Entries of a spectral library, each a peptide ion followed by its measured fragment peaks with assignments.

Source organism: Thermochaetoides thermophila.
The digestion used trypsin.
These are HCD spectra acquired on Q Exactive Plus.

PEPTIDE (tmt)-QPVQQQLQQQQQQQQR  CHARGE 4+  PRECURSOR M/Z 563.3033
    101.071, 333 (Q immonium)
    110.071, 213
    143.118, 122
    146.092, 128
    159.091, 138
    173.464, 316
    173.474, 108
    175.119, 184 (y1)
    230.170, 426 (tag ion)
    239.114, 152
    240.098, 491
    242.150, 133
    257.124, 279
    263.681, 472
    301.207, 187
    303.178, 97 (y2)
    351.129, 176
    358.229, 999 (b1)
    368.156, 221
    376.275, 416
    429.267, 206
    431.236, 167 (y3)
    447.313, 225
    473.329, 119
    512.304, 111
    545.349, 148
    554.350, 579 (b3)
    556.554, 99
    557.325, 99
    559.296, 270 (y4)
    682.408, 291 (b4)
    687.354, 322 (y5)
    690.807, 142
    737.381, 113
    766.447, 100
    810.466, 98 (b5)
    815.412, 232 (y6)
    943.472, 116 (y7)
    1071.528, 128 (y8)
    1199.591, 134 (y9)
ID confidence: almost certain

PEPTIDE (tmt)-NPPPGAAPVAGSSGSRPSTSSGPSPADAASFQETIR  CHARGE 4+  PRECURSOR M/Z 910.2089
    141.102, 75 (internal-AP-CO)
    169.097, 88 (internal-AP)
    169.134, 213 (internal-PV-CO)
    173.469, 249
    175.119, 95 (y1)
    197.129, 130 (internal-PV)
    230.170, 84 (tag ion)
    268.165, 126 (internal-APV)
    284.124, 119 (internal-PAD)
    344.213, 310 (b1)
    346.700, 91
    355.161, 63 (internal-PADA)
    382.219, 127
    417.737, 97
    441.265, 87 (b2)
    491.262, 176 (internal-PPPGAA)
    646.352, 64 (y5)
    653.328, 66 (y12++)
    692.394, 141 (b5)
    763.431, 352 (b6)
    793.421, 146 (y6)
    816.936, 113 (b16++)
    833.463, 72
    834.468, 999 (b7)
    880.454, 396 (y7)
    951.490, 316 (y8)
    1022.527, 332 (y9)
    1075.045, 140 (b22++)
    1137.556, 240 (y10)
    1153.089, 87
    1153.585, 134
    1154.068, 84
    1167.090, 199 (b24++)
    1208.592, 93 (y11)
    1240.584, 105 (y25++)
    1269.099, 300 (y26++)
    1304.613, 243 (y27++)
    1354.154, 69 (y28++)
    1394.684, 58
    1402.680, 97 (y29++)
ID confidence: almost certain